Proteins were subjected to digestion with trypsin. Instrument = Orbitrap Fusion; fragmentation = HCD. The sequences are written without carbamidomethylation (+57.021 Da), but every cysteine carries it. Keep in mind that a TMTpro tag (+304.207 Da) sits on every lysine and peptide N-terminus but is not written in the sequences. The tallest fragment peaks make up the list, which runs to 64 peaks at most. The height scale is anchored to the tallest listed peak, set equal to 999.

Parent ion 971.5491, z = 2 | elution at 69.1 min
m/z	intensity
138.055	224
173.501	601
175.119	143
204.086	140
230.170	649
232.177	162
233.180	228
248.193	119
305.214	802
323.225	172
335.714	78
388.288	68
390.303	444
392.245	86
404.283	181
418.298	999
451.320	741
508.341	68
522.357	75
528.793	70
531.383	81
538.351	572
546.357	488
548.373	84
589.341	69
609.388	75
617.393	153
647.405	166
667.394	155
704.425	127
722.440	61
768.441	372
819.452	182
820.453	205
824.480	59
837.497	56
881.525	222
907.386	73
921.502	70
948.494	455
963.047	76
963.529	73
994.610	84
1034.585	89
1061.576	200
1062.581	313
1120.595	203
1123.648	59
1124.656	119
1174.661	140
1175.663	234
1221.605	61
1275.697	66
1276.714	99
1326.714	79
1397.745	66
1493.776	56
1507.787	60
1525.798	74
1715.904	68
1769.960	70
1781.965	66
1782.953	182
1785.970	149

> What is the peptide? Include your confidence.
  LQASDELLTESK - 99%

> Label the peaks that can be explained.
418.30 is b1, 305.21 is intact tag, 451.32 is y1, 538.35 is y2, 546.36 is b2, 948.49 is b6, 390.30 is a1, 768.44 is y4, 881.53 is y5, 1061.58 is b7, 819.45 is b5, 667.39 is y3, 617.39 is b3, 1174.66 is b8, 704.43 is b4, 994.61 is y6, 963.05 is p-NH3^2, 1507.79 is y11-NH3, 1123.65 is y7

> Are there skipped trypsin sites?
None were missed.

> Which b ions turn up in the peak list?
b1, b2, b3, b4, b5, b6, b7 and b8.

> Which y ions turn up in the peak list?
y1, y2, y3, y4, y5, y6 and y7.

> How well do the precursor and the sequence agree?
The theoretical value, m/z 971.5531, yields a relative error of -4.1 ppm.